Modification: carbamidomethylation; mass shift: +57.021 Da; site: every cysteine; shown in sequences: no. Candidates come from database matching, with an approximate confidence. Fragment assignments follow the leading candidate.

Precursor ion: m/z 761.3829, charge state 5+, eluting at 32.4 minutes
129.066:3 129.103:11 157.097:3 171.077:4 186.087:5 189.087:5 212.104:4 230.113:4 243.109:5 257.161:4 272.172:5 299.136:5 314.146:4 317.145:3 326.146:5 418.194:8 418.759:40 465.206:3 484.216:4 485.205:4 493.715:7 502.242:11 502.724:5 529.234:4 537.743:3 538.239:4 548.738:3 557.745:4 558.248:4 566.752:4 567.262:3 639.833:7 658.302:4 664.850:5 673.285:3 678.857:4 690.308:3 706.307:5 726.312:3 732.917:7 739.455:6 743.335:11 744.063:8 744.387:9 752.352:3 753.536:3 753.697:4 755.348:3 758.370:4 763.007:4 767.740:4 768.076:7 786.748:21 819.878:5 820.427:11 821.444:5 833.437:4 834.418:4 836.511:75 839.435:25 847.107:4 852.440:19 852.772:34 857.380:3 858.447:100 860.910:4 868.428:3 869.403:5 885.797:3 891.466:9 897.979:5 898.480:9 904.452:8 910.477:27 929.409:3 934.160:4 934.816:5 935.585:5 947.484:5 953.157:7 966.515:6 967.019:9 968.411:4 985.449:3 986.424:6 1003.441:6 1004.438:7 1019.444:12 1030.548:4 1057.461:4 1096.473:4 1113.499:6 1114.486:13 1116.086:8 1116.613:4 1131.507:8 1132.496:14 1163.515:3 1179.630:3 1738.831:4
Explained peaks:
272.172 → y2
739.455 → y6
836.511 → y7
418.759 → y7^2
935.585 → y8
732.917 → y13^2
897.979 → y16^2
966.515 → y17^2
1030.548 → y18^2
744.063 → y20^3
767.740 → y21^3
1179.630 → y22^2
786.748 → y22^3
820.427 → y23^3
839.435 → y24^3
858.447 → y25^3
891.466 → y26^3
910.477 → y27^3
934.160 → y28^3
953.157 → y29^3
189.087 → b2
317.145 → b3
418.194 → b4
690.308 → b7
1003.441 → b12
1131.507 → b14
171.077 → b2-H2O
299.136 → b3-H2O
673.285 → b7-NH3
743.335 → b8-H2O
857.380 → b10-H2O
929.409 → b11-NH3
985.449 → b12-H2O
986.424 → b12-NH3
1057.461 → b13-NH3
1113.499 → b14-H2O
1114.486 → b14-NH3
129.066 → internal-AG
129.103 → internal-GV-CO
157.097 → internal-GV
186.087 → internal-AGG
212.104 → internal-PN
230.113 → internal-TQ
243.109 → internal-NQ
768.076 → y21^3+i
898.480 → y16^2+i
967.019 → y17^2+i
1004.438 → b12+i
Candidates:
1. STQTNGTAGGAGAGVGGTGAGLQHSQDSSLNQVPPNKKPR (confidence 99%)
Theoretical neutral mass: 3801.8743 Da
Cleavages seen: 22 of 39
Taxon: Homo sapiens

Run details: Sample source (organism): Homo sapiens. Precursor fragmentation: HCD.